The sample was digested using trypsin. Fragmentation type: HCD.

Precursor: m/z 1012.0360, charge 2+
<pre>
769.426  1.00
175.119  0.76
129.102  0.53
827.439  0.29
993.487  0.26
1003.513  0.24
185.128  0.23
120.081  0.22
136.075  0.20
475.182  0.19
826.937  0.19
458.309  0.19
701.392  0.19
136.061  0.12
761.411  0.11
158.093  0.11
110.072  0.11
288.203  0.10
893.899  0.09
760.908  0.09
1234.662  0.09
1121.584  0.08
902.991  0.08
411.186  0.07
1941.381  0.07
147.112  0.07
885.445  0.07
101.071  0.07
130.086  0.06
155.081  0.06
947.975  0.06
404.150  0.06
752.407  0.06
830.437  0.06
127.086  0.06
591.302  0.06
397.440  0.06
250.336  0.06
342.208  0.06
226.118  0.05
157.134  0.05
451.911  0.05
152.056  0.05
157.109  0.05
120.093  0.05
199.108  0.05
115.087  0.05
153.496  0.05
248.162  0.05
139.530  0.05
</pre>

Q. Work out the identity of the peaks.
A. y1 +R at 175.12, y2 +L at 288.20, y4 +VA at 458.31, y6 +NE at 701.39, y7 +E at 830.44, y8 +Y at 993.49, y9 +K at 1121.58, y10 +L at 1234.66, y12++ +FR at 769.43, y13++ +D at 826.94, b2 +LA at 185.13, y1-H2O at 157.11, y1-NH3 at 158.09, y3-NH3 at 342.21, y12-NH3++ at 760.91, b8-NH3 at 885.45, a2 at 157.13, prec-NH3++ at 1003.51, imm F at 120.08, imm Y at 136.08, y12-NH3++ iso1 at 761.41, y13++ iso1 at 827.44

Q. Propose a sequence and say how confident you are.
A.
#1 LAADDFRLKYENEVALR [near certain]

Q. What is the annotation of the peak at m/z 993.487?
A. m/z 993.487 is labelled y8, which refers to the last 8 residues (YENEVALR), charge 1+.

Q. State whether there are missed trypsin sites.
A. 2: after R7 and K9.